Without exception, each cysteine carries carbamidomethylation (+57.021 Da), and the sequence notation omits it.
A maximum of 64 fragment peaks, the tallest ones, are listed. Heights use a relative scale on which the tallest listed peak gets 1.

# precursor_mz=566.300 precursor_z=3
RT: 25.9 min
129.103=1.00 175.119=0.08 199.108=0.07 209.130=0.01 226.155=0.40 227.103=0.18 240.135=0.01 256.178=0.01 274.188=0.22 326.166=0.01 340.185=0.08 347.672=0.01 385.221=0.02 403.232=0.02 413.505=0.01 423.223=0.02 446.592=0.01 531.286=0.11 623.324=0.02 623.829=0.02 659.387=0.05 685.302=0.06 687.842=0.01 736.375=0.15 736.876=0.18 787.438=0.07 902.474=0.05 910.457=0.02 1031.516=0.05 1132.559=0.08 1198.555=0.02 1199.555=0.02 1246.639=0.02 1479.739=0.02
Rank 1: PKPELTEDQKQEVR 99%
Mods: none
Bonds covered: 12 of 13
Protein's organism: Homo sapiens
Measured neutral mass: 1695.878 Da
Order not fixed by the main ion series: P1-K2
Fragment assignments:
175.119,y1
199.108,PE-28 internal
209.130,b2-17
226.155,b2
227.103,PE internal
256.178,y2-18
274.188,y2
340.185,PEL internal
385.221,y3-18
403.232,y3
531.286,y4
623.324,y10^2
623.829,y10^2 13C
659.387,y5
685.302,PELTED internal
687.842,y11^2
736.375,y12^2
736.876,y12^2 13C
787.438,y6
902.474,y7
910.457,b8
1031.516,y8
1132.559,y9

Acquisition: The specimen is from Homo sapiens. Tandem mass spectra were obtained by HCD.